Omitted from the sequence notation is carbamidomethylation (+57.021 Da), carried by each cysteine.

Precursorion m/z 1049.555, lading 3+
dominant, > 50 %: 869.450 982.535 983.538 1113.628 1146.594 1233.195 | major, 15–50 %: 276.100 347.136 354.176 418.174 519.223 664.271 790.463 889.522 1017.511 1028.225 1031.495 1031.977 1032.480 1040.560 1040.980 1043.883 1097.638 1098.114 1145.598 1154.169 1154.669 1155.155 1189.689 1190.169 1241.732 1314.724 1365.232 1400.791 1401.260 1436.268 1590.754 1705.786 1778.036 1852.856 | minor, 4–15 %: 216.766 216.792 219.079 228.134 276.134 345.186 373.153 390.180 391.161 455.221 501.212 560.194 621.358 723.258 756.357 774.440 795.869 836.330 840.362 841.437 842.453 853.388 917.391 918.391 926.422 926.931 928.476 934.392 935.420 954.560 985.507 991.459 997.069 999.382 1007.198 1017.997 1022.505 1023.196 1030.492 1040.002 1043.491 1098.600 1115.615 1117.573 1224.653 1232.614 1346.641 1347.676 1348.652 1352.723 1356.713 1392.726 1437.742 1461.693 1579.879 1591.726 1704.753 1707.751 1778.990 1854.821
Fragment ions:
- b3, 276.100
- b4, 347.136
- b5-CH4SO, 354.176
- a5, 390.180
- b5, 418.174
- b6-H2O, 501.212
- b6, 519.223
- y11^2+, 621.358
- b7-H2O, 664.271
- y7, 774.440
- y14^2+, 790.463
- b9, 840.362
- y16^2+, 889.522
- b10-H2O, 935.420
- y18^2+, 997.069
- b20^2+, 1017.511
- p-CH4SO^3+, 1028.225
- p-NH3^3+, 1043.883
- y10, 1113.628
- y21^2+, 1154.169
- y21^2+ M+1, 1154.669
- y22^2+, 1189.689
- y23-NH3^2+, 1224.653
- y23^2+, 1233.195
- y11, 1241.732
- y24^2+, 1314.724
- y25-NH3^2+, 1356.713
- y25^2+, 1365.232
- y26^2+, 1400.791
- y27^2+, 1436.268
- y16, 1778.036
Candidate sequences:
#1 GAM(+15.99)AATYSALNSSKPTPQLKPIESSILAQR | fairly high, 90%
Mods: oxidation on M3
Formula: C136H228N38O45S
Cleavages seen: 13 of 29
Source protein: Ribosomal protein S6 kinase alpha-1 (Rps6ka1, P18653)
Taxon: Mus musculus
Residues whose order the peaks leave open: G1-M3, L10-S12, S13-K14, P15-T16, P17-L19, P21-E23, S24-R30

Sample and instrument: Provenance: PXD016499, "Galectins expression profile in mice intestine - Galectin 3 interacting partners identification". Sampled organism(s): Mus musculus. Peptides were generated by digestion with trypsin. Fragmentation = HCD.